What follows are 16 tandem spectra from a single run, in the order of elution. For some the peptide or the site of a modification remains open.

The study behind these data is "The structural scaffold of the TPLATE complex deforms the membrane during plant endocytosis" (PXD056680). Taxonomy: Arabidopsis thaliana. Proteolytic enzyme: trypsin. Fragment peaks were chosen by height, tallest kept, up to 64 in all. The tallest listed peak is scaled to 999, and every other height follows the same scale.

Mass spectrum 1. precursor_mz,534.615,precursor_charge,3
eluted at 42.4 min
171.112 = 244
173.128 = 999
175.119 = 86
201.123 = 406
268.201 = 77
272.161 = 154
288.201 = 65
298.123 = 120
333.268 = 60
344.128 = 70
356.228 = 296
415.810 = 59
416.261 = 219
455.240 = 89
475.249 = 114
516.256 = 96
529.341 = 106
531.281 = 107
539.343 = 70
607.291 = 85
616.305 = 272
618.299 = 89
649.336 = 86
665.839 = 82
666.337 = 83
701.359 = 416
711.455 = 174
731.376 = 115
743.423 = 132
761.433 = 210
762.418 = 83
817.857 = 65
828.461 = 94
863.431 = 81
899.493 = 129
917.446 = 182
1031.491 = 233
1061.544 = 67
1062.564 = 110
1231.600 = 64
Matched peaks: 455.240: y3+ +NH(cam)K | 618.299: y4+ +Y | 731.376: y5+ +I | 917.446: y7+ +GE | 1031.491: y8+ +N | 516.256: y8++ | 1231.600: y10+ +TV | 616.305: y10++ | 665.839: y11++ +V | 701.359: y12++ +A | 201.123: b2+ +TV | 272.161: b3+ +A | 607.291: y10-H2O++ | 173.128: a2+ | 171.112: VA internal | 666.337: y11++ 13C
Sequence: TVAVTVNGEIYNH(cam)K
Confidence in the match: moderate, 70%
Not ruled out: another sequence or form [very weak, 30%]

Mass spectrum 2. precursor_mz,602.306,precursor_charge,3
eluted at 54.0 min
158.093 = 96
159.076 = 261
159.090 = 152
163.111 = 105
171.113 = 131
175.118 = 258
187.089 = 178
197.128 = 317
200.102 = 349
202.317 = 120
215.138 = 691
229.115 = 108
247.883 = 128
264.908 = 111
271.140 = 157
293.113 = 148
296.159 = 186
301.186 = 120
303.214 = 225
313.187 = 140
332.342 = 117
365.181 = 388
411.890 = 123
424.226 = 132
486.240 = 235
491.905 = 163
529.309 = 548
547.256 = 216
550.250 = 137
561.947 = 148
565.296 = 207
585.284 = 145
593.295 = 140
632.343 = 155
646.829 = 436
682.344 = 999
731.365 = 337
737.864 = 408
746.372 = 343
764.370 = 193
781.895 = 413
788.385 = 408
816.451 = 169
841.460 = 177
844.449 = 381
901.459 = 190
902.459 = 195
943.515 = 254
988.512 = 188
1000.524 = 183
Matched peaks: 175.118: y1+ +R | 303.214: y2+ +K | 529.309: y4+ +PE | 731.365: y6+ +SD | 844.449: y7+ +L | 943.515: y8+ +V | 565.296: y9++ +E(cam) | 646.829: y10++ +Y | 682.344: y11++ +A | 746.372: y12++ +Q | 781.895: y13++ +A | 158.093: y1-NH3+ | 737.864: y12-NH3++ | 296.159: b3-H2O+ | 215.138: a2+ | 200.102: AQ internal | 271.140: AQA internal | 313.187: LAQ internal
Sequence: ELAQAYE(cam)VLSDPEKR
Confidence in the match: moderate, 70%
Not ruled out: another sequence or form [very weak, 30%]

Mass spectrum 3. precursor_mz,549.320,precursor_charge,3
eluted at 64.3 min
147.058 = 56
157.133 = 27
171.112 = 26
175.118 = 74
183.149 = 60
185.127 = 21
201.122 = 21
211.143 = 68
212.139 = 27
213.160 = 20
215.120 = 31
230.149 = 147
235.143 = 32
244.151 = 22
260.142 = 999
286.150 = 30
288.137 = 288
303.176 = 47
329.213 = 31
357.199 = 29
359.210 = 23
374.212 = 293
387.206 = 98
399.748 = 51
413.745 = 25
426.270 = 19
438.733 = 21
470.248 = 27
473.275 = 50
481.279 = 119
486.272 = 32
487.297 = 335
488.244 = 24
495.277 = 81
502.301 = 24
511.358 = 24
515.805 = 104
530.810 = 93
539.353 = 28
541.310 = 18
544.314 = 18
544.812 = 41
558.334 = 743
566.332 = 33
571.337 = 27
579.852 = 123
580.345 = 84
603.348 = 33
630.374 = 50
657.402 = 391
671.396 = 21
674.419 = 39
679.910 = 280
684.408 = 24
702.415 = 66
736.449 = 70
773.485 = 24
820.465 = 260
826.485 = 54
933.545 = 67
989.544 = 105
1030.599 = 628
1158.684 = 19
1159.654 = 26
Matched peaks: 175.118: y1+ +R | 303.176: y2+ +Q | 374.212: y3+ +A | 487.297: y4+ +L | 244.151: y4++ | 558.334: y5+ +A | 657.402: y6+ +V | 820.465: y7+ +Y | 933.545: y8+ +L | 1030.599: y9+ +P | 515.805: y9++ | 579.852: y10++ +K | 630.374: y11++ +T | 679.910: y12++ +V | 736.449: y13++ +I | 288.137: b2+ +(carb)-MI | 387.206: b3+ +V | 357.199: b6++ +TKP | 826.485: b7+ +L | 413.745: b7++ | 989.544: b8+ +Y | 495.277: b8++ | 544.812: b9++ +V | 1159.654: b10+ +A | 286.150: y2-NH3+ | 541.310: y5-NH3+ | 671.396: y12-NH3++ | 486.272: b8-H2O++ | 147.058: a1+ | 260.142: a2+ | 359.210: a3+ | 157.133: AL-CO internal | 171.112: VA internal | 183.149: PL-CO internal | 185.127: AL internal | 201.122: VT internal | 211.143: PL internal | 212.139: TK-H2O internal | 213.160: IV internal | 230.149: TK internal | 426.270: VTKP internal | 473.275: PLYV internal | 502.301: KPLY internal | 544.314: PLYVA internal
Sequence: (carb)-MIVTKPLYVALAQR
Confidence in the match: moderate, 80%
Not ruled out: another sequence or form [very weak, 20%]

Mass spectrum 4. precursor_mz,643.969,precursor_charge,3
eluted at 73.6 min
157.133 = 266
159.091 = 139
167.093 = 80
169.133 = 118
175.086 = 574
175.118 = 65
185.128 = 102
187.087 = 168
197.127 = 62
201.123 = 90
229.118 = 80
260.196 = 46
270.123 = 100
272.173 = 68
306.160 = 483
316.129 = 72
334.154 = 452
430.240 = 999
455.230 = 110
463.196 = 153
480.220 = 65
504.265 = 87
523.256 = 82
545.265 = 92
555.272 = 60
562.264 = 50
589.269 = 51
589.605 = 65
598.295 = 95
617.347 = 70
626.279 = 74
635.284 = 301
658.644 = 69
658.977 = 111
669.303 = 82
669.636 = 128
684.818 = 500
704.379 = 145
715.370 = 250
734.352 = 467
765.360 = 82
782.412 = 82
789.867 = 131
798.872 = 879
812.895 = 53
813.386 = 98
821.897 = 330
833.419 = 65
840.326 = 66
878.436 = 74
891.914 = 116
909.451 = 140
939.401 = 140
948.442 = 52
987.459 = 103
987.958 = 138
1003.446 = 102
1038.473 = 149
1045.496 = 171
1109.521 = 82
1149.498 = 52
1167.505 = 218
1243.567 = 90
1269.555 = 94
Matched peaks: 175.118: y1+ +R | 430.240: y4+ +PTG | 545.265: y5+ +D | 715.370: y7+ +GI | 909.451: y8+ +H(cam) | 455.230: y8++ | 1109.521: y10+ +AE | 555.272: y10++ | 1269.555: y11+ +C(cam) | 635.284: y11++ | 684.818: y12++ +V | 734.352: y13++ +V | 798.872: y14++ +E | 891.914: y15++ +W | 334.154: b2+ +FW | 463.196: b3+ +E | 562.264: b4+ +V | 626.279: y11-H2O++ | 789.867: y14-H2O++ | 306.160: a2+ | 201.123: EV-CO internal | 229.118: EV internal | 316.129: WE internal | 480.220: H(cam)GID internal | 159.091: imm(W)
Sequence: FWEVVC(cam)AEH(cam)GIDPTGR
Confidence in the match: moderate, 75%
Not ruled out: another sequence or form [very weak, 25%]

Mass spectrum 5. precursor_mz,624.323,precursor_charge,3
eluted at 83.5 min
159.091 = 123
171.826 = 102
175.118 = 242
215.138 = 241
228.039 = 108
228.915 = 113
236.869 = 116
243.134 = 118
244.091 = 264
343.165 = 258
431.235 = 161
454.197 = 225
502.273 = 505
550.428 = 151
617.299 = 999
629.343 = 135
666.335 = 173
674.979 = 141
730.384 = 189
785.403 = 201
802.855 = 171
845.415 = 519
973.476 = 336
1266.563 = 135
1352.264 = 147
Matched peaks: 175.118: y1+ +R | 431.235: y4+ +ANA | 502.273: y5+ +A | 617.299: y6+ +D | 730.384: y7+ +L | 845.415: y8+ +D | 973.476: y9+ +Q | 243.134: b2+ +EI | 785.403: b7+ | 215.138: a2+ | 244.091: QD internal
Sequence: EIVQDVTLQDLDAANAR
Confidence in the match: very strong, 99%

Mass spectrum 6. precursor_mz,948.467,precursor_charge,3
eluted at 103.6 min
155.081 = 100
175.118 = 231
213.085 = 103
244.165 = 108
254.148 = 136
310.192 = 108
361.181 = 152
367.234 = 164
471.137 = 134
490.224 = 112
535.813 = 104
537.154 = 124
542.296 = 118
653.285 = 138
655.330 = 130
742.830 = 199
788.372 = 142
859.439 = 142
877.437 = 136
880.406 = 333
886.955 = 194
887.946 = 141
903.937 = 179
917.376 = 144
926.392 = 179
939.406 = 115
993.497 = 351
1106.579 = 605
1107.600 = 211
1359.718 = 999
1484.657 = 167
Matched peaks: 175.118: y1+ +R | 361.181: y3+ +GE | 490.224: y4+ +E | 653.285: y5+ +Y | 880.406: y7+ +QV | 993.497: y8+ +I | 1106.579: y9+ +L | 1359.718: y12+ +PGV | 542.296: b4+ | 877.437: b7+ +FST | 1484.657: b12+ | 742.830: b12++ | 155.081: PG internal | 254.148: PGV internal | 367.234: PGVL internal
Sequence: (carb)-KEQIFSTYSDNQPGVLIQVYEGER
Confidence in the match: very weak, 35%
Not ruled out: another sequence or form [moderate, 65%]

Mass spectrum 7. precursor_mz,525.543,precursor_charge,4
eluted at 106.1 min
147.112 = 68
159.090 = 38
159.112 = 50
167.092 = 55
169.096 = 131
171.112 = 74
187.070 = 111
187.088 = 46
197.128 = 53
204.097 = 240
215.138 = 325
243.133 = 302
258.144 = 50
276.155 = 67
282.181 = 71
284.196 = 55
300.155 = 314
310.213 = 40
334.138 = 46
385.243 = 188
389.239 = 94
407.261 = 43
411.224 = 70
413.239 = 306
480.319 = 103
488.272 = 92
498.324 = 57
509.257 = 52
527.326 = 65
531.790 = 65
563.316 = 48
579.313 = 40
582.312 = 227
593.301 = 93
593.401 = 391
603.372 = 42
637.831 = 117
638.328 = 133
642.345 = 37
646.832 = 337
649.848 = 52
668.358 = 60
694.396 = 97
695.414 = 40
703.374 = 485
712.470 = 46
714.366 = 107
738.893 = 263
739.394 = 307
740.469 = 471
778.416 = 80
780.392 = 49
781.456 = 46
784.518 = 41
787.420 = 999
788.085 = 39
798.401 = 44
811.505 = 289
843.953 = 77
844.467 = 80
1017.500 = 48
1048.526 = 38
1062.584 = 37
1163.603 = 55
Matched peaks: 147.112: y1+ +K | 276.155: y2+ +E | 389.239: y3+ +L | 781.456: y7+ | 488.272: y8++ +H(cam) | 531.790: y9++ +S | 582.312: y10++ +T | 646.832: y11++ +E | 703.374: y12++ +L | 738.893: y13++ +A | 843.953: y15++ +IP | 243.133: b2+ +LE | 300.155: b3+ +G | 413.239: b4+ +I | 258.144: y2-H2O+ | 637.831: y11-H2O++ | 215.138: a2+ | 385.243: a4+ | 169.096: PA internal | 171.112: GI internal | 187.070: EG internal | 282.181: IPA internal | 284.196: GII internal | 411.224: PALE internal | 638.328: y11-H2O++ 13C | 739.394: y13++ 13C
Sequence: LEGIIPALETSH(cam)ALAHLEK
Confidence in the match: moderate, 70%
Not ruled out: another sequence or form [very weak, 30%]

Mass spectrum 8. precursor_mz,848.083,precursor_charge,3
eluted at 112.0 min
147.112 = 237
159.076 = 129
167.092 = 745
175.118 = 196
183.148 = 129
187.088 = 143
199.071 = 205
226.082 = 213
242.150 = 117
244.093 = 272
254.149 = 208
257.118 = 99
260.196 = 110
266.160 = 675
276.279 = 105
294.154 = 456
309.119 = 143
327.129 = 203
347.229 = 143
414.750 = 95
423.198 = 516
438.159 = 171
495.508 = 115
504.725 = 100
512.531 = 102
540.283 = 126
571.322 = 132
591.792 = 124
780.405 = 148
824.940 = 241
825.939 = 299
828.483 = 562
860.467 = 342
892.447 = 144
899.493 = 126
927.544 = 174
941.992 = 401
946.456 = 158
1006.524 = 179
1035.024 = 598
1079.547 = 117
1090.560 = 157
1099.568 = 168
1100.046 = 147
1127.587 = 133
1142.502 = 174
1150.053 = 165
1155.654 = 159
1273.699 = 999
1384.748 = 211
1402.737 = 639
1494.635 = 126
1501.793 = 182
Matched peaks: 147.112: y1+ +K | 260.196: y2+ +L | 347.229: y3+ +S | 828.483: y8+ | 414.750: y8++ | 927.544: y9+ +V | 1155.654: y11+ +EV | 824.940: y15++ | 860.467: y16++ +A | 941.992: y17++ +Y | 1006.524: y18++ +E | 1035.024: y19++ +G | 1099.568: y20++ +E | 244.093: b2+ +EN | 1090.560: y20-H2O++ | 226.082: b2-H2O+ | 327.129: b3-H2O+ | 242.150: AGL internal | 254.149: VPG internal | 423.198: H(cam)EV internal
Sequence: ENTEGEYAGLEH(cam)EVVPGVVESLK
Confidence in the match: weak, 60%
Not ruled out: ENTEGEYAGLE(cam)HEVVPGVVESLK [very weak, 15%]; another sequence or form [very weak, 25%]
Too few site-determining ions to place the modification firmly.

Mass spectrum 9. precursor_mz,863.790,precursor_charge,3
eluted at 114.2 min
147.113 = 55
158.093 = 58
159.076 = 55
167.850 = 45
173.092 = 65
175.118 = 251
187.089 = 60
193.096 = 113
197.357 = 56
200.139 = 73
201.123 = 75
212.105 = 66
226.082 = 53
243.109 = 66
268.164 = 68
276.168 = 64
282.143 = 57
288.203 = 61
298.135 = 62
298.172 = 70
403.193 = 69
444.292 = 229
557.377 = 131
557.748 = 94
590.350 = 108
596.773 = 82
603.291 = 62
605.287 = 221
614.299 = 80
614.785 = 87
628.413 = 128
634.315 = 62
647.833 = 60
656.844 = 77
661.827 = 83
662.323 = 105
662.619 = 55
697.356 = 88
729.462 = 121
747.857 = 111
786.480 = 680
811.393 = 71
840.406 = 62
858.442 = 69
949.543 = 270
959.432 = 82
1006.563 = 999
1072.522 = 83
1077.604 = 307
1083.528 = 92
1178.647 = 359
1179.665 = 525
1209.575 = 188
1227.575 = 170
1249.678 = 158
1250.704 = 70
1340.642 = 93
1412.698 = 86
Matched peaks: 175.118: y1+ +R | 288.203: y2+ +I | 444.292: y4+ +GV | 557.377: y5+ +L | 628.413: y6+ +A | 729.462: y7+ +T | 786.480: y8+ +G | 949.543: y9+ +Y | 1006.563: y10+ +G | 1077.604: y11+ +A | 1178.647: y12+ +T | 1249.678: y13+ +A | 201.123: b2+ +LS | 1083.528: b9+ | 1227.575: b11+ +GS | 614.299: b11++ | 158.093: y1-NH3+ | 1209.575: b11-H2O+ | 605.287: b11-H2O++ | 661.827: b12-H2O++ | 662.323: b12-NH3++ | 159.076: TG internal | 173.092: AT internal
Sequence: LSVLTH(cam)C(cam)NTGSLATAGYGTALGVIR
Confidence in the match: moderate, 65%
Not ruled out: another sequence or form [very weak, 35%]

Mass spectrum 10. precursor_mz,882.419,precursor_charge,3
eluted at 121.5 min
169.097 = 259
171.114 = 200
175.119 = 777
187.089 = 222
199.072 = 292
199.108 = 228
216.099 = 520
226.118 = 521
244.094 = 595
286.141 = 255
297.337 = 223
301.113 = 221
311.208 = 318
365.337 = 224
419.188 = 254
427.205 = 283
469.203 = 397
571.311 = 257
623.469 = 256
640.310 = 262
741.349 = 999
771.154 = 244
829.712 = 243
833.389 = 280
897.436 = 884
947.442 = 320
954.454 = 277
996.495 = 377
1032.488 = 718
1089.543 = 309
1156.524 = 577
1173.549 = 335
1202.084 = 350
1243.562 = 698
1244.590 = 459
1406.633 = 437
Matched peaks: 175.119: y1+ +R | 427.205: y3+ +HD | 741.349: y5+ +WQ | 897.436: y7+ +GV | 996.495: y8+ +V | 1156.524: y9+ +C(cam) | 1243.562: y10+ +S | 1406.633: y11+ +Y | 833.389: y14++ +GTT | 947.442: y16++ +DL | 1032.488: y18++ +GI | 244.094: b2+ +(cam)-GE | 301.113: b3+ +G | 469.203: b5+ +PA | 216.099: a2+ | 169.097: PA internal | 171.114: IG internal | 226.118: GPA internal | 286.141: GID internal
Sequence: (cam)-GEGPAIGIDLGTTYSC(cam)VGVWQHDR
Confidence in the match: moderate, 65%
Not ruled out: GE(cam)GPAIGIDLGTTYSC(cam)VGVWQHDR [very weak, 10%]; another sequence or form [very weak, 25%]
Too few site-determining ions to place the modification firmly.

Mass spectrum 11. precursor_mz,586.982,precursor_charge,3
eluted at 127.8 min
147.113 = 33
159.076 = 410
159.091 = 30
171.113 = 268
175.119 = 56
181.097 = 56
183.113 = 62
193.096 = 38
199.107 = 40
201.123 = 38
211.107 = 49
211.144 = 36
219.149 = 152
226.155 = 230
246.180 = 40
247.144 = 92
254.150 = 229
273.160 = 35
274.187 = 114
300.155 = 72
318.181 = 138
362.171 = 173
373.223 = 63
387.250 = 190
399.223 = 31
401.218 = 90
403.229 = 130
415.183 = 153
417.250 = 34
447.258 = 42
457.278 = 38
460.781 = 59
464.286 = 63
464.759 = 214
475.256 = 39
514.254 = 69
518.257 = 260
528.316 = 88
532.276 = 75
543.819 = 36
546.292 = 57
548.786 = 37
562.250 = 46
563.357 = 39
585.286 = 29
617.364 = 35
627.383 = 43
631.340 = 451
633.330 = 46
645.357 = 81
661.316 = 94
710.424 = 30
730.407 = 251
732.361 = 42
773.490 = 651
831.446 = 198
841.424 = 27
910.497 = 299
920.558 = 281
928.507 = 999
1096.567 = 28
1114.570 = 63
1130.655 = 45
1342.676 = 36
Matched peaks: 175.119: y1+ +R | 274.187: y2+ +V | 403.229: y3+ +E | 518.257: y4+ +D | 631.340: y5+ +I | 730.407: y6+ +V | 928.507: y8+ +PT | 464.759: y8++ | 1114.570: y9+ +E(cam) | 1342.676: y11+ +DL | 171.113: b2+ +AV | 318.181: b3+ +F | 417.250: b4+ +V | 532.276: b5+ +D | 645.357: b6+ +L | 910.497: y8-H2O+ | 1096.567: y9-H2O+ | 548.786: y9-H2O++ | 617.364: a6+ | 181.097: PT-H2O internal | 183.113: TV-H2O internal | 199.107: PT internal | 201.123: TV internal | 219.149: VF-CO internal | 247.144: VF internal | 300.155: LE(cam) internal | 362.171: FVD internal | 415.183: DLE(cam) internal | 475.256: FVDL internal | 514.254: VDLE(cam) internal
Sequence: AVFVDLE(cam)PTVIDEVR
Confidence in the match: strong, 90%

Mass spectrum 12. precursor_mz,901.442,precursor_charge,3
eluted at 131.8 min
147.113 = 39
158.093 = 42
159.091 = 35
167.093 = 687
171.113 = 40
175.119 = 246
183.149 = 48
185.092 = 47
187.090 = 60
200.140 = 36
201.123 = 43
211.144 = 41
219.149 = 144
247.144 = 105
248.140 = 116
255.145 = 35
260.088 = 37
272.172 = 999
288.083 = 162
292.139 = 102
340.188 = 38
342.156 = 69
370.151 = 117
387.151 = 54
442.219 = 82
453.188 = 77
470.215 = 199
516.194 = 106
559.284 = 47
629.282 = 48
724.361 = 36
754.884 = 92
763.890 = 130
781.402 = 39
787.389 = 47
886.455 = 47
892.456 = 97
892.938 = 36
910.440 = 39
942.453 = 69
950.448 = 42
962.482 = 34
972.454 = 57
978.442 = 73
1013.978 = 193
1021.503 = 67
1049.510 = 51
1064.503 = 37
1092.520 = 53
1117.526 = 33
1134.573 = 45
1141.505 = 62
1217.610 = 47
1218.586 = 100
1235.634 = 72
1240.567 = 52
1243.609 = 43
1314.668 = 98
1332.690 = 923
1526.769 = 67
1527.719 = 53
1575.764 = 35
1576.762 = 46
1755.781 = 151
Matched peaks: 175.119: y1+ +R | 272.172: y2+ +P | 787.389: y7+ | 886.455: y8+ +V | 1243.609: y10+ +H(cam)Y | 1013.978: y16++ | 247.144: b2+ +VF | 158.093: y1-NH3+ | 255.145: y2-NH3+ | 559.284: b6-H2O+ | 219.149: a2+ | 340.188: PIE internal | 159.091: imm(W)
Sequence: VFTTAGVPIEWEEH(cam)YVGTEIDPR
Confidence in the match: weak, 40%
Not ruled out: another sequence or form [weak, 60%]

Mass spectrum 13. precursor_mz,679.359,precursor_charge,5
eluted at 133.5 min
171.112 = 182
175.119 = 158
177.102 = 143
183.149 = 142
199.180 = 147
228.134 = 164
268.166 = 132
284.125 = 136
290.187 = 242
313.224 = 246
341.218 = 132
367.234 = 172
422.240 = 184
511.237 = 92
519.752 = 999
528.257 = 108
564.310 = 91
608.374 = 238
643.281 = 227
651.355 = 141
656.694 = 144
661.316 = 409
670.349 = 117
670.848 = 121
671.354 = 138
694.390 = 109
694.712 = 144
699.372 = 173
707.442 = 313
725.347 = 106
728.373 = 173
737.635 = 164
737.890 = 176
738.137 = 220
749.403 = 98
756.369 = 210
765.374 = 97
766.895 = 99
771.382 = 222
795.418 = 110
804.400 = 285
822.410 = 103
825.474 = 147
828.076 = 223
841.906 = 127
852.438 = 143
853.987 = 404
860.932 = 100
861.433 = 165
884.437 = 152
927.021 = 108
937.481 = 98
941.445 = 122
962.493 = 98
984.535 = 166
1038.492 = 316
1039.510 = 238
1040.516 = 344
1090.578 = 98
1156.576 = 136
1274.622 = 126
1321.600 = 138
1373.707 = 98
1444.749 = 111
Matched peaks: -
Sequence: no confident match

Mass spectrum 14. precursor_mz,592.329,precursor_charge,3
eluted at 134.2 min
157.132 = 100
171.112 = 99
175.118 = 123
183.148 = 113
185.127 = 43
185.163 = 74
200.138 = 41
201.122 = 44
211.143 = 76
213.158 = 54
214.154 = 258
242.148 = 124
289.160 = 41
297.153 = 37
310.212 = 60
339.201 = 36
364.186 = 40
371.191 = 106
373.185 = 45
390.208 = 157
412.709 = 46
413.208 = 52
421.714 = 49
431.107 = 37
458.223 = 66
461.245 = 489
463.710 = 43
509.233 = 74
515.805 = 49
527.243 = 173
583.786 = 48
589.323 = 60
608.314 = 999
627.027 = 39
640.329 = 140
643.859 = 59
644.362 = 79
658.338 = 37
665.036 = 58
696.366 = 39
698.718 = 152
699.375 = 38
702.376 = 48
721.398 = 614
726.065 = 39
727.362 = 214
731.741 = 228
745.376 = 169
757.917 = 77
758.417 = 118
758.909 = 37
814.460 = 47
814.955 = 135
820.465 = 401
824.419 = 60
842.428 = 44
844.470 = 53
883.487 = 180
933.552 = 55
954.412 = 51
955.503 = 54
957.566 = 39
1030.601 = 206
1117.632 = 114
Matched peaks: 175.118: y1+ +R | 289.160: y2+ +N | 390.208: y3+ +T | 461.245: y4+ +A | 608.314: y5+ +F | 721.398: y6+ +I | 820.465: y7+ +V | 933.552: y8+ +I | 1030.601: y9+ +P | 515.805: y9++ | 1117.632: y10+ +S | 242.148: b2+ +(cam)-AL | 371.191: b3+ +E | 458.223: b4+ +S | 658.338: b6+ +SL | 745.376: b7+ +S | 842.428: b8+ +P | 955.503: b9+ +I | 373.185: y3-NH3+ | 758.417: y14-H2O++ | 758.909: y14-NH3++ | 814.955: y15-H2O++ | 527.243: b5-H2O+ | 640.329: b6-H2O+ | 727.362: b7-H2O+ | 824.419: b8-H2O+ | 214.154: a2+ | 183.148: PI-CO internal | 185.163: IV-CO internal | 201.122: SL internal | 211.143: PI internal | 213.158: IV internal | 310.212: PIV internal
Sequence: (cam)-ALESSLSPIVIFATNR
Confidence in the match: weak, 60%
Not ruled out: ALE(cam)SSLSPIVIFATNR [very weak, 5%]; another sequence or form [very weak, 35%]
Too few site-determining ions to place the modification firmly.

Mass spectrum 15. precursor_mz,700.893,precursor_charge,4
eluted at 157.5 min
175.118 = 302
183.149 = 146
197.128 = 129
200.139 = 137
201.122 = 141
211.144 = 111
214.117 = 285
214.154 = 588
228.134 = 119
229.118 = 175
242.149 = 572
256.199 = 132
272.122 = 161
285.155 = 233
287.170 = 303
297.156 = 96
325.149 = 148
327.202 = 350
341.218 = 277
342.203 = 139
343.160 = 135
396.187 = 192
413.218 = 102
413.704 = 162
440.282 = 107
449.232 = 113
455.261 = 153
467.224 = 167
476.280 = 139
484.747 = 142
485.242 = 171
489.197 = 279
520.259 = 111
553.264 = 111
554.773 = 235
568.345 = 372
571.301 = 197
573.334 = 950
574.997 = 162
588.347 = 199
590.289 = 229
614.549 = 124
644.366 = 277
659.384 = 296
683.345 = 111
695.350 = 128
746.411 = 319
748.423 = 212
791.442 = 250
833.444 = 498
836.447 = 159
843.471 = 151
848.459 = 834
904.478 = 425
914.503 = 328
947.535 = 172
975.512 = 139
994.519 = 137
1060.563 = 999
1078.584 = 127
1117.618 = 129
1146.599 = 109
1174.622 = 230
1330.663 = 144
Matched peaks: 175.118: y1+ +R | 476.280: y4+ +LTS | 573.334: y5+ +P | 287.170: y5++ | 644.366: y6+ +A | 791.442: y7+ +F | 848.459: y8+ +G | 947.535: y9+ +V | 1078.584: y10+ +M | 1060.563: y18++ | 242.149: b2+ +(cam)-LA | 341.218: b3+ +V | 455.261: b4+ +N | 568.345: b5+ +L | 574.997: b14+++ | 214.154: a2+ | 183.149: IP-CO internal | 200.139: NL-CO internal | 211.144: IP internal | 214.117: VN internal | 228.134: NL internal | 285.155: AVN internal | 327.202: VNL internal | 440.282: VNLI internal | 748.423: PFPRLH internal
Sequence: (cam)-LAVNLIPFPRLHFFMVGFAPLTSR
Confidence in the match: moderate, 75%
Not ruled out: another sequence or form [very weak, 25%]

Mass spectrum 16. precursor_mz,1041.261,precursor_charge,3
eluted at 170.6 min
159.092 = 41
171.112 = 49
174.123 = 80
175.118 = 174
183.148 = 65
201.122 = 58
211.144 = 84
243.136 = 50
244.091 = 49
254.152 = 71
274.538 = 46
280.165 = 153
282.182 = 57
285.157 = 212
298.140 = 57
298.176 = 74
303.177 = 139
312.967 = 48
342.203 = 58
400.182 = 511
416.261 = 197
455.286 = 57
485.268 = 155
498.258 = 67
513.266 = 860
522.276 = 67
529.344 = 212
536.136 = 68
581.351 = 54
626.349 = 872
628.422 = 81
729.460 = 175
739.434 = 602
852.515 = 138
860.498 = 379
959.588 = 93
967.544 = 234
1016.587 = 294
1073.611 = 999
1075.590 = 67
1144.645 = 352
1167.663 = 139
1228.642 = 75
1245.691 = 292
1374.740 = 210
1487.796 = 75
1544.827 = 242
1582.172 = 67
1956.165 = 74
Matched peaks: 175.118: y1+ +R | 303.177: y2+ +Q | 416.261: y3+ +I | 529.344: y4+ +L | 729.460: y6+ +TV | 860.498: y7+ +M | 1016.587: y9+ +GV | 1073.611: y10+ +G | 1144.645: y11+ +A | 1245.691: y12+ +T | 1374.740: y13+ +E | 1544.827: y15+ +GL | 285.157: b2+ +(cam)-VQ | 400.182: b3+ +D | 513.266: b4+ +L | 626.349: b5+ +L | 739.434: b6+ +L | 852.515: b7+ +L | 967.544: b8+ +D | 1167.663: b10+ +VT | 485.268: a4+ | 171.112: LG internal | 183.148: PL-CO internal | 201.122: VT internal | 211.144: PL internal | 243.136: LE internal | 244.091: QD internal | 280.165: VTP-H2O internal | 298.176: VTP internal | 342.203: DLL internal | 455.286: DLLL internal
Sequence: (cam)-VQDLLLLDVTPLSLGLETAGGVMTVLIQR
Confidence in the match: moderate, 75%
Not ruled out: another sequence or form [very weak, 25%]